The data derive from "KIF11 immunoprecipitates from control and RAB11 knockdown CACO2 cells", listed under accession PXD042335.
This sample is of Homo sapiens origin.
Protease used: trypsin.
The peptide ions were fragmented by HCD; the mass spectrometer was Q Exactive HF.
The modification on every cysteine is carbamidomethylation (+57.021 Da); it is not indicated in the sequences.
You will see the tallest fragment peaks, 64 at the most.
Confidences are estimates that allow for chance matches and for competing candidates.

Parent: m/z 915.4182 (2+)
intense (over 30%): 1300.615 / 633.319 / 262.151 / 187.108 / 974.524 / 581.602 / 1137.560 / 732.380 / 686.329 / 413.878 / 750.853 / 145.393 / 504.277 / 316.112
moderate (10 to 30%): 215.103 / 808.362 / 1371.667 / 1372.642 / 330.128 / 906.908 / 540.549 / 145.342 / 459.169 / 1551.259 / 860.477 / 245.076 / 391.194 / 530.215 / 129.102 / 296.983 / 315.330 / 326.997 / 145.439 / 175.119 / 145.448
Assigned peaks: 175.119 y1, 262.151 y2, 391.194 y3, 504.277 y4, 633.319 y5, 732.380 y6, 860.477 y7, 974.524 y8, 1137.560 y9, 1300.615 y10, 1371.667 y11, 686.329 y11^2, 750.853 y12^2, 808.362 y13^2, 215.103 b2, 330.128 b3, 459.169 b4, 530.215 b5, 187.108 a2, 906.908 precursor-NH3^2, 245.076 DE internal, 316.112 DEA internal
Best candidate: DVDEAYM[Dioxidation]NKVELESR [fairly confident]
Modifications: dioxidation on M7 | Elemental formula: C75H120N20O31S | Precursor error: +3.8 ppm | Matched intensity: 73% | Cleavages seen: 13 of 14 | From protein: Keratin, type II cytoskeletal 8 (KRT8, P05787) | Location: 199-213 | Protein's organism: Homo sapiens | Observed mass: 1828.822 Da